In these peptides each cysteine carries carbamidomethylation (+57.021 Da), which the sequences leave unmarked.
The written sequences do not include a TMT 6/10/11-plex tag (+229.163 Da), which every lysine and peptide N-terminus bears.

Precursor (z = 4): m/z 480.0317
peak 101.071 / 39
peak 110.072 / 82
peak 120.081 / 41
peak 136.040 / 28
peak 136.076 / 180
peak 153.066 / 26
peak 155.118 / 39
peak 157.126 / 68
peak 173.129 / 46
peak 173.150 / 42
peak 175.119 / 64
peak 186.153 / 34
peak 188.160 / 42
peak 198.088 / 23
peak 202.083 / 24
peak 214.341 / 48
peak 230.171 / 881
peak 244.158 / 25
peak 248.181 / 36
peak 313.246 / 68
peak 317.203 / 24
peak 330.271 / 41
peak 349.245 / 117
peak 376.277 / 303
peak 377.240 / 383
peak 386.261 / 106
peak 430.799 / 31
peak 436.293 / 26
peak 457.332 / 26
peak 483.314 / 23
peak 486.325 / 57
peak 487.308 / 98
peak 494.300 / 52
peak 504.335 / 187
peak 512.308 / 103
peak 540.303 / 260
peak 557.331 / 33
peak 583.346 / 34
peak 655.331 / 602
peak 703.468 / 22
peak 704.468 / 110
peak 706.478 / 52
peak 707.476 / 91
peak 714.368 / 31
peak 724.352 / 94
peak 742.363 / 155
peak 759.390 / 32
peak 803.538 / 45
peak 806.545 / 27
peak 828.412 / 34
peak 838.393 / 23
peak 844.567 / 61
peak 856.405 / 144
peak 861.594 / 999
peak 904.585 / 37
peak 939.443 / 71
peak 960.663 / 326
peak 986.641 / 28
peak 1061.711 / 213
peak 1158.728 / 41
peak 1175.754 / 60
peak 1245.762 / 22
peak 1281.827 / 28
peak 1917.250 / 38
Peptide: FYDSNTVKQK
Assignment confidence: high
Formula: C79[13C]12H144N17[15N]3O24 | Calculated mass: 1916.0976 Da | Share of listed intensity explained: 79% | Backbone bonds with an ion: 9 of 9 | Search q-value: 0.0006 | From protein: Serine/threonine-protein kinase PAK 2 (PAK2, Q13177) | Location: 129-138 | Organism: Homo sapiens | Residues the ladder does not order: none
Ion assignments:
peak 101.071 / 39 <immonium Q>
peak 110.072 / 82 <n/a>
peak 120.081 / 41 <immonium F>
peak 136.040 / 28 <n/a>
peak 136.076 / 180 <immonium Y>
peak 153.066 / 26 <n/a>
peak 155.118 / 39 <n/a>
peak 157.126 / 68 <n/a>
peak 173.129 / 46 <n/a>
peak 173.150 / 42 <n/a>
peak 175.119 / 64 <n/a>
peak 186.153 / 34 <n/a>
peak 188.160 / 42 <n/a>
peak 198.088 / 23 <n/a>
peak 202.083 / 24 <internal SN>
peak 214.341 / 48 <n/a>
peak 230.171 / 881 <tag ion>
peak 244.158 / 25 <y2-NH3²⁺>
peak 248.181 / 36 <n/a>
peak 313.246 / 68 <n/a>
peak 317.203 / 24 <n/a>
peak 330.271 / 41 <n/a>
peak 349.245 / 117 <a1>
peak 376.277 / 303 <y1>
peak 377.240 / 383 <b1>
peak 386.261 / 106 <n/a>
peak 430.799 / 31 <n/a>
peak 436.293 / 26 <n/a>
peak 457.332 / 26 <internal VK>
peak 483.314 / 23 <n/a>
peak 486.325 / 57 <y2-H2O>
peak 487.308 / 98 <y2-NH3>
peak 494.300 / 52 <n/a>
peak 504.335 / 187 <y2>
peak 512.308 / 103 <a2>
peak 540.303 / 260 <b2>
peak 557.331 / 33 <n/a>
peak 583.346 / 34 <n/a>
peak 655.331 / 602 <b3>
peak 703.468 / 22 <n/a>
peak 704.468 / 110 <n/a>
peak 706.478 / 52 <n/a>
peak 707.476 / 91 <n/a>
peak 714.368 / 31 <a4>
peak 724.352 / 94 <b4-H2O>
peak 742.363 / 155 <b4>
peak 759.390 / 32 <n/a>
peak 803.538 / 45 <n/a>
peak 806.545 / 27 <n/a>
peak 828.412 / 34 <a5>
peak 838.393 / 23 <b5-H2O>
peak 844.567 / 61 <y3-NH3>
peak 856.405 / 144 <b5>
peak 861.594 / 999 <y3>
peak 904.585 / 37 <n/a>
peak 939.443 / 71 <b6-H2O>
peak 960.663 / 326 <y4>
peak 986.641 / 28 <n/a>
peak 1061.711 / 213 <y5>
peak 1158.728 / 41 <y6-NH3>
peak 1175.754 / 60 <y6>
peak 1245.762 / 22 <y7-NH3>
peak 1281.827 / 28 <n/a>
peak 1917.250 / 38 <n/a>

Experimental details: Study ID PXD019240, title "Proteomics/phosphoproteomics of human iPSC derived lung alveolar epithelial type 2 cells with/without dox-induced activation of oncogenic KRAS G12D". The specimen is from Homo sapiens. Sample details: strain: iPSC line with NKX2-1 GFP and SFTPC tdTomato reporters; material: iPSC-derived alveolar epithelial type 2 cells; genotype: doxycycline-inducible KRAS G12D in AAVS1; extract: whole proteome; tmt mix: doxycycline vs vehicle. Cleaved with trypsin. Acquired on Q Exactive HF-X. These are deconvoluted peaks, so an ion of higher charge, the precursor included, can appear at its 1+ m/z.